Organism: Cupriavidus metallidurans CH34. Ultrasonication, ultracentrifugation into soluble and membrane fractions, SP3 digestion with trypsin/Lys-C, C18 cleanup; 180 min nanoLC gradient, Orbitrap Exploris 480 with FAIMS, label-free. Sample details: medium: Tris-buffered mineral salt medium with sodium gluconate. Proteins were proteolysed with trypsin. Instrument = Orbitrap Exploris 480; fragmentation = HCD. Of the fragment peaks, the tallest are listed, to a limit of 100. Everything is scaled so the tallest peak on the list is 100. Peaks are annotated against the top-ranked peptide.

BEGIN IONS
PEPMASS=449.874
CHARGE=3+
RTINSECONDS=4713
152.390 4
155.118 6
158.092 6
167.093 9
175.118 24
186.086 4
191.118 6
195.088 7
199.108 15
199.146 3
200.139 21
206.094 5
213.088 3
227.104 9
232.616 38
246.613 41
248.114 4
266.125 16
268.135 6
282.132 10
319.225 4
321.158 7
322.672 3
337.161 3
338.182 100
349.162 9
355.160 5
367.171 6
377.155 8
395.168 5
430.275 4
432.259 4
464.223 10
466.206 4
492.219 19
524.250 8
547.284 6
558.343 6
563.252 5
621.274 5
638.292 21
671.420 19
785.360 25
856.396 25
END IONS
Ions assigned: 175.118 is y1 +R, 338.182 is y2 +Y, 524.250 is y4 +AD, 638.292 is y5 +N, 785.360 is y6 +F, 856.396 is y7 +A, 227.104 is b2 +PE, 355.160 is b4 +AG, 492.219 is b5 +H, 246.613 is b5++, 563.252 is b6 +A, 282.132 is b6++, 158.092 is y1-NH3, 321.158 is y2-NH3, 621.274 is y5-NH3, 199.108 is a2, 464.223 is a5, 167.093 is internal-GH-CO, 186.086 is internal-NA, 195.088 is internal-GH, 266.125 is internal-AGH, 337.161 is internal-AGHA, 395.168 is internal-EAGH
Potential peptides:
1. PEAGHAFNADYR, probability 0.99
Modifications: none | Calculated mass: 1346.6004 Da | Matched intensity: 69% | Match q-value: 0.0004 | Species: Cupriavidus metallidurans | Measured neutral mass: 1346.600 Da